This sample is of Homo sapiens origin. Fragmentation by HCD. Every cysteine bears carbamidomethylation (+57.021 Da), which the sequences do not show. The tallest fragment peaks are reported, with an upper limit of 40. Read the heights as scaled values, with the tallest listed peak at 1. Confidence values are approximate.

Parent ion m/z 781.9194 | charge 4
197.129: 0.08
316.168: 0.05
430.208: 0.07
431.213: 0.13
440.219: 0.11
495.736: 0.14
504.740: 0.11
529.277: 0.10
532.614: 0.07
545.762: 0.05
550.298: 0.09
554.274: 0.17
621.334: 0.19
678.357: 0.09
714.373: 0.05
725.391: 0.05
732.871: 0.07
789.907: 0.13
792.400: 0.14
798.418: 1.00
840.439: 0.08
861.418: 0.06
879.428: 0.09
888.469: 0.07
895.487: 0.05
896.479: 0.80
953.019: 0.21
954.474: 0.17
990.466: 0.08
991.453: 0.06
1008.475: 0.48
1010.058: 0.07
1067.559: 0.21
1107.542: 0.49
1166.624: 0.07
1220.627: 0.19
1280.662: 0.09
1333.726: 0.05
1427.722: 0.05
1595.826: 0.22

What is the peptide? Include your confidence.
HIADLAGNSEVILPVPAFNVINGGSHAGNKL
Match confidence: 99%

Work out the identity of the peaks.
y16^2+	798.418
y18^2+	896.479
b11	1107.542
b10	1008.475
y16	1595.826
y11	1067.559
y19^2+	953.019
b6	621.334
b12	1220.627
b11^2+	554.274
y10	954.474
b10-H2O^2+	495.736
b8	792.400
b9-H2O^2+	431.213
y16-NH3^2+	789.907
b10^2+	504.740
b9^2+	440.219
int(PAFNV)	529.277
y13	1280.662
b5	550.298
b7	678.357
b9	879.428
int(PV)	197.129
b10-H2O	990.466
y9	840.439
y12	1166.624
y16^3+	532.614
int(PAFN)	430.208
b10-NH3	991.453
b9-H2O	861.418
y14^2+	714.373
b11-NH3^2+	545.762
int(PAF)	316.168

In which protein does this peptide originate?
Alpha-enolase (ENO1, P06733), residues 133 to 163.

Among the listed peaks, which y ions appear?
y9, y10, y11, y12, y13, y14, y16, y18 and y19.